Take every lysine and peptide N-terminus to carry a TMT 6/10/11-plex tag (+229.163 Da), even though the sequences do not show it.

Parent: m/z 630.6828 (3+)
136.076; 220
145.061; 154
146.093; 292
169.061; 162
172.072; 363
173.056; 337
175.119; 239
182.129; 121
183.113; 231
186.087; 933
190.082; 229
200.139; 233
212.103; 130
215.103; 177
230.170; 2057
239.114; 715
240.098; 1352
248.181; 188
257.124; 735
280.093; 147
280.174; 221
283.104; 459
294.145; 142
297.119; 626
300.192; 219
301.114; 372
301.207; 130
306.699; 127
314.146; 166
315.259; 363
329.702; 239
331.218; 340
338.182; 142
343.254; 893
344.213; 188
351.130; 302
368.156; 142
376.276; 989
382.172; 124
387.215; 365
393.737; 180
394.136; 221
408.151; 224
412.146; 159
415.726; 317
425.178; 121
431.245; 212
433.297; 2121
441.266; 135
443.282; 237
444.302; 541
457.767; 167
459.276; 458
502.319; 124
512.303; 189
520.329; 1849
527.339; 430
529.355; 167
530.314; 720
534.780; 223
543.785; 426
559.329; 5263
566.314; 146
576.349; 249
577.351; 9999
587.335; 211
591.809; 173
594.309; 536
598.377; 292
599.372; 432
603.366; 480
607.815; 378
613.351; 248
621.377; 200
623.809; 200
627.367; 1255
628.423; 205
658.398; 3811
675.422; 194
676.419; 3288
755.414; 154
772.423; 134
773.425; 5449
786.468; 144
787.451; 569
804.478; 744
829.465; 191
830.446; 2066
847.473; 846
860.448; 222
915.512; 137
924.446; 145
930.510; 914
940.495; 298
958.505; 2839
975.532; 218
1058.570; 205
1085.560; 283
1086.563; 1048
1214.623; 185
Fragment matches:
m/z 376.276: y1
m/z 433.297: y2
m/z 520.329: y3
m/z 577.351: y4
m/z 676.419: y5
m/z 804.478: y6
m/z 343.254: b1
m/z 444.302: b2
m/z 559.329: b3
m/z 658.398: b4
m/z 773.425: b5
m/z 830.446: b6
m/z 958.505: b7
m/z 1086.563: b8
m/z 1214.623: b9
m/z 502.319: y3-H2O
m/z 280.174: y4-H2O++
m/z 786.468: y6-H2O
m/z 787.451: y6-NH3
m/z 393.737: y6-H2O++
m/z 915.512: y7-NH3
m/z 457.767: y7-H2O++
m/z 607.815: y10-H2O++
m/z 755.414: b5-H2O
m/z 940.495: b7-H2O
m/z 315.259: a1
m/z 930.510: a7
m/z 1058.570: a8
m/z 145.061: internal GS
m/z 173.056: internal DG
m/z 186.087: internal GQ
m/z 215.103: internal DV
m/z 257.124: internal QQ
m/z 301.114: internal DGQ
m/z 314.146: internal GQQ
m/z 230.170: cleaved tag
Shortlist: {"ITDVDGQQQVGSGK": "secure"}
Elemental formula: C74[13C]8H138N20[15N]2O28; Calculated mass: 1889.0260 Da; Matched intensity: 72%; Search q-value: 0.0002; Protein match: Protein still life, isoform SIF type 1 (sif, P91621); Position in protein: 220-233; Measured neutral mass: 1889.027 Da

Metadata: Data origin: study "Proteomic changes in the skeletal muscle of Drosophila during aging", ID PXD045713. The origin of the sample is Drosophila melanogaster. Sample conditions: run type: fraction series; strain: w1118; material: thorax (skeletal muscle), male; mixed conditions: age 1 week and 8 weeks; fraction: 12. The peptides come from proteins digested with trypsin. Acquisition details: instrument Orbitrap Fusion, fragmentation HCD.